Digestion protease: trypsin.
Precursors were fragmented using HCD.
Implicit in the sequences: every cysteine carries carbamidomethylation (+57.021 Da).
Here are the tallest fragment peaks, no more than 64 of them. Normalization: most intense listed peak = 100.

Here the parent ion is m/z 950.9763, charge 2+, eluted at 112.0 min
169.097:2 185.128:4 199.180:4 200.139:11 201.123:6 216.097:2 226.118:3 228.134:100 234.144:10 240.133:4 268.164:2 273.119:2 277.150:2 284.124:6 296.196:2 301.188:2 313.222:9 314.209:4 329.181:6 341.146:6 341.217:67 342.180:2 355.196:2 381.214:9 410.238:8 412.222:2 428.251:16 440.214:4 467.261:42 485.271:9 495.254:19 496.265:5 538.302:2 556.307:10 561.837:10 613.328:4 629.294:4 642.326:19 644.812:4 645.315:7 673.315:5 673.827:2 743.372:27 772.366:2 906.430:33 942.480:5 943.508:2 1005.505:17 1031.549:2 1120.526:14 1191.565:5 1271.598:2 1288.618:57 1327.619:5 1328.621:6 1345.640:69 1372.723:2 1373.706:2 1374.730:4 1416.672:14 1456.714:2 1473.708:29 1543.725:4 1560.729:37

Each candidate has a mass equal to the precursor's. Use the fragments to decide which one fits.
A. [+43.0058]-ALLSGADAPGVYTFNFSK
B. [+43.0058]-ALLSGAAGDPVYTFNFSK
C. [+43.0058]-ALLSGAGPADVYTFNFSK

C ([+43.0058]-ALLSGAGPADVYTFNFSK). b and y ions matched in the spectrum: 17 for A, 17 for B and 22 for C.

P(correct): 99%
Peak assignments: 228.134 = b2, 1345.640 = y12, 341.217 = b3, 1288.618 = y11, 467.261 = b5-H2O, 1560.729 = y15, 906.430 = y7, 1473.708 = y14, 743.372 = y6, 642.326 = y5, 495.254 = y4, 1005.505 = y8, 428.251 = b4, 1416.672 = y13, 1120.526 = y9, 200.139 = a2, 234.144 = y2, 556.307 = b6, 313.222 = a3, 381.214 = y3, 485.271 = b5, 410.238 = b4-H2O, 645.315 = y11(2+) isotope, 1328.621 = y12-NH3, 329.181 = int. LSGA, 284.124 = int. PAD, 341.146 = int. GPAD, 201.123 = int. LS, 673.315 = y12(2+), 1327.619 = y12-H2O, 1191.565 = y10, 613.328 = b7, 314.209 = int. LLS, 644.812 = y11(2+), 226.118 = int. AGP, 169.097 = int. PA, 1271.598 = y11-NH3, 273.119 = int. SGAG, 538.302 = b6-H2O, 296.196 = int. LLS-H2O, 216.097 = int. SGA